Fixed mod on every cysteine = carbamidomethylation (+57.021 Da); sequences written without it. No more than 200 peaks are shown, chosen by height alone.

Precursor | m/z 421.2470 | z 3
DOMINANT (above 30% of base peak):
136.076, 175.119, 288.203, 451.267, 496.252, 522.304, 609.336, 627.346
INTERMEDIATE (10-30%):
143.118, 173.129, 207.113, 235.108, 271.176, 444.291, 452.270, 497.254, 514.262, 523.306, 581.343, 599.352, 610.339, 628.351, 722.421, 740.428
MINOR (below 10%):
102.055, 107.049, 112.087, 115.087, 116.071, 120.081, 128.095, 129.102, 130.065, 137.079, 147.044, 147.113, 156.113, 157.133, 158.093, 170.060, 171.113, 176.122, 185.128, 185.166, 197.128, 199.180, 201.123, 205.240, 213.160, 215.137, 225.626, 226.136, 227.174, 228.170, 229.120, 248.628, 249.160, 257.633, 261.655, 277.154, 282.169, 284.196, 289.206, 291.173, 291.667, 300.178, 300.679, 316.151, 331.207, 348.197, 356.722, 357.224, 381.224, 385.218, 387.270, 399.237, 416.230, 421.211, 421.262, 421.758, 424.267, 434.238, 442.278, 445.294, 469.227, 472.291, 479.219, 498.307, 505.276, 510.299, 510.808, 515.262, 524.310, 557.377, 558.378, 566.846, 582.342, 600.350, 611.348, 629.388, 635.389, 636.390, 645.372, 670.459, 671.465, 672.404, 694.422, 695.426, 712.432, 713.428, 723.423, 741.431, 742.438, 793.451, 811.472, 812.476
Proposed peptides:
- EIRDLLAYLR - 99%
Modified residues: none | Calculated monoisotopic mass: 1260.7190 Da | Error: +0.1 ppm | Intensity explained: 77% | From protein: ATP-dependent DNA helicase (uvrD, Q0RRK4) | Protein's organism: Frankia alni
Peak identities:
102.055: a1
112.087: Imm-R-NH3
136.076: Imm-Y
137.079: Imm-Y isotope
157.133: int(LA-CO)
158.093: y1-NH3
175.119: y1
176.122: y1 isotope
185.128: int(LA)
199.180: int(LL-CO)
201.123: int(DL-CO)
207.113: int(AY-CO)
215.137: a2
226.136: y3^2
227.174: int(LL)
229.120: int(DL)
235.108: int(AY)
248.628: b4-H2O^2
249.160: int(YL-CO)
257.633: b4^2
261.655: y4^2
271.176: y2-NH3
277.154: int(YL)
288.203: y2
289.206: y2 isotope
381.224: b3-H2O
385.218: int(IRD)
399.237: b3
434.238: y3-NH3
451.267: y3
452.270: y3 isotope
496.252: b4-H2O
497.254: b4-H2O isotope
498.307: int(IRDL)
505.276: y4-NH3
510.299: y8^2
514.262: b4
515.262: b4 isotope
522.304: y4
523.306: y4 isotope
524.310: y4 2nd isotope
566.846: y9^2
599.352: a5
600.350: a5 isotope
609.336: b5-H2O
610.339: b5-H2O isotope
611.348: b5-H2O 2nd isotope
627.346: b5
628.351: b5 isotope
635.389: y5
636.390: y5 isotope
712.432: a6
722.421: b6-H2O
723.423: b6-H2O isotope
740.428: b6
741.431: b6 isotope
742.438: b6 2nd isotope
793.451: b7-H2O
811.472: b7
812.476: b7 isotope
Probable second peptide in the scan: GLLLLVGR [z=2] - b2 171.113, b3 284.196, y3 331.207, y4 444.291, y5 557.377, y6 670.459

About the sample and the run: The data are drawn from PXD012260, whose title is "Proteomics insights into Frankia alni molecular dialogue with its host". The specimen is from Frankia alni ACN14a. Proteolysis was carried out with trypsin. The instrument was Q Exactive.